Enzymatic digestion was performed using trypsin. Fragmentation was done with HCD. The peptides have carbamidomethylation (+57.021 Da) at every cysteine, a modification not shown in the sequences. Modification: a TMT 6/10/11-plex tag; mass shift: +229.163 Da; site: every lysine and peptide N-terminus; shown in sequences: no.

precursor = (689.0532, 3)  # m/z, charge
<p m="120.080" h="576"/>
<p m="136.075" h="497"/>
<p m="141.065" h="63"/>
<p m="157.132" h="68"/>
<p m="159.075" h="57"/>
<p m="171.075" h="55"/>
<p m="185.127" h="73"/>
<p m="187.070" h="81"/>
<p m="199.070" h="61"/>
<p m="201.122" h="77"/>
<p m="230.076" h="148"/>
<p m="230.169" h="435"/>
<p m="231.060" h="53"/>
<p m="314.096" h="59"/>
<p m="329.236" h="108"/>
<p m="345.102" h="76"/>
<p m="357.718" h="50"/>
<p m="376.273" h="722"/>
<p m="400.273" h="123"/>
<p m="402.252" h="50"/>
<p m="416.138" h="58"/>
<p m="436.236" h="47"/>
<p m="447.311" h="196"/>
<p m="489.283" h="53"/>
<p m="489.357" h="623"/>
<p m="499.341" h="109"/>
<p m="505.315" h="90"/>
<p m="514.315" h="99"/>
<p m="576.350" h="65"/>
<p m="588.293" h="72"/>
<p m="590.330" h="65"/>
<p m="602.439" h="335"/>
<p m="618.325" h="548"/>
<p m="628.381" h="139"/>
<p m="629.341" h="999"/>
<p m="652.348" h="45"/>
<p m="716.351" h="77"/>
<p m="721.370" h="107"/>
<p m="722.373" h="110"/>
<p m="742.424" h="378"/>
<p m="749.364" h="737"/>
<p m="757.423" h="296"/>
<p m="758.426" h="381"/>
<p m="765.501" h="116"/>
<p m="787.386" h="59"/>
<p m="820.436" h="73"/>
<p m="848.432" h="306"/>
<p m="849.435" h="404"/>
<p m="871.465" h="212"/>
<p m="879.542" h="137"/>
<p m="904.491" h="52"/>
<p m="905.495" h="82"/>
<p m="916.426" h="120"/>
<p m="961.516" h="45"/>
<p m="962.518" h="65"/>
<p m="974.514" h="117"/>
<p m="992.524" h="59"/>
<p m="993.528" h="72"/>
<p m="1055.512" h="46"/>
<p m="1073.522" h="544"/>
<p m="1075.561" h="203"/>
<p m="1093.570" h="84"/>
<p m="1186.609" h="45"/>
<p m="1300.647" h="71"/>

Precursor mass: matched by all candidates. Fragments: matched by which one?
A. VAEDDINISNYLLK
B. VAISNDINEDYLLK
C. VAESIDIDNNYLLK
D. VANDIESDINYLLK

D = VANDIESDINYLLK. Ion matches (b and y): 9 for A, 7 for B, 9 for C and 14 for D.

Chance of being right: 0.99
What each peak is: immonium Y 136.075, int ND 230.076, tag ion 230.169, b1 329.236, y1 376.273, b2 400.273, y2 489.357, b3 514.315, y3 602.439, b4 629.341, b5 742.424, y4 765.501, b6 871.465, y5 879.542, b8-H2O 1055.512, b8 1073.522, b9 1186.609, b10 1300.647